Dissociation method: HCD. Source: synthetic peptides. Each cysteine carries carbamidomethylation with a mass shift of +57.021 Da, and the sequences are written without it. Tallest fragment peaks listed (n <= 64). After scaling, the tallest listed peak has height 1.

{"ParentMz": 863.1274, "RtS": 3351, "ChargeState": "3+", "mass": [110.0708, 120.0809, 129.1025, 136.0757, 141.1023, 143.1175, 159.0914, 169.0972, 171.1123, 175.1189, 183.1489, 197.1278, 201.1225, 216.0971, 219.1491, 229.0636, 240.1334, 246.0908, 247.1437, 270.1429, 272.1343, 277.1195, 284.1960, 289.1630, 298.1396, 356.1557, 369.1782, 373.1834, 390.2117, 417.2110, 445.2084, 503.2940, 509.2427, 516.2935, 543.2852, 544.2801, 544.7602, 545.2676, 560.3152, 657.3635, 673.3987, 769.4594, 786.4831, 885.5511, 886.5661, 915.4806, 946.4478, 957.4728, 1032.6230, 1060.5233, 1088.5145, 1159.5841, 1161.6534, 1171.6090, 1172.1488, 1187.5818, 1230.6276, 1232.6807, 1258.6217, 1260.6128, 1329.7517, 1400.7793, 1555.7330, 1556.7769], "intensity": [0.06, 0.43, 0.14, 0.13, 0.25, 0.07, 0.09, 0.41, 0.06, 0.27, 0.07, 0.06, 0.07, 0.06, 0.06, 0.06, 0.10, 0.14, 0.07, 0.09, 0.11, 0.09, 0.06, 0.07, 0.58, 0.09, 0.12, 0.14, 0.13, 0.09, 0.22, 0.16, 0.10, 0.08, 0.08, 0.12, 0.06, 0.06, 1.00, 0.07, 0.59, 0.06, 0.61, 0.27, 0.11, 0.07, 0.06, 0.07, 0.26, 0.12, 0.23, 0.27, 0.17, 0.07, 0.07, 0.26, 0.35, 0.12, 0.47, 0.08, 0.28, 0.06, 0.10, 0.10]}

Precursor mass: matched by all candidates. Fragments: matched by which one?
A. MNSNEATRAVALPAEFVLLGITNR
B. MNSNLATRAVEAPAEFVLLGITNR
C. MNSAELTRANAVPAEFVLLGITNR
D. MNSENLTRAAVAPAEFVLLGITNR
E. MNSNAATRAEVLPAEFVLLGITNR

D, i.e. MNSENLTRAAVAPAEFVLLGITNR. Count the b and y ions that match: 15 for A, 17 for B, 17 for C, 19 for D and 15 for E.

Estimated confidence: near certain, 99%
Marked peaks: 560.3152 is y5; 786.4831 is y7; 673.3987 is y6; 298.1396 is internal-PAE; 1258.6217 is b12; 120.0809 is Imm-F; 169.0972 is internal-AP; 1230.6276 is a12; 1329.7517 is y12; 885.5511 is y8; 1159.5841 is a11; 175.1189 is y1; 1032.6230 is y9; 1187.5818 is b11; 141.1023 is internal-AP-CO; 1088.5145 is b10; 445.2084 is internal-PAEF; 1161.6534 is y10; 503.2940 is y4; 373.1834 is y3-NH3; 246.0908 is b2; 390.2117 is y3; 1060.5233 is a10; 544.2801 is internal-PAEFV; 369.1782 is internal-APAE; 272.1343 is y2-NH3; 240.1334 is internal-APA; 509.2427 is b9++; 277.1195 is internal-EF; 543.2852 is y5-NH3; 289.1630 is y2; 657.3635 is internal-PAEFVL; 247.1437 is internal-FV; 143.1175 is internal-AV-CO; 219.1491 is internal-FV-CO; 171.1123 is internal-AV; 946.4478 is b8; 216.0971 is internal-TN; 284.1960 is internal-LLG; 1400.7793 is y13; 769.4594 is y7-NH3; 229.0636 is b2-NH3; 544.7602 is b10++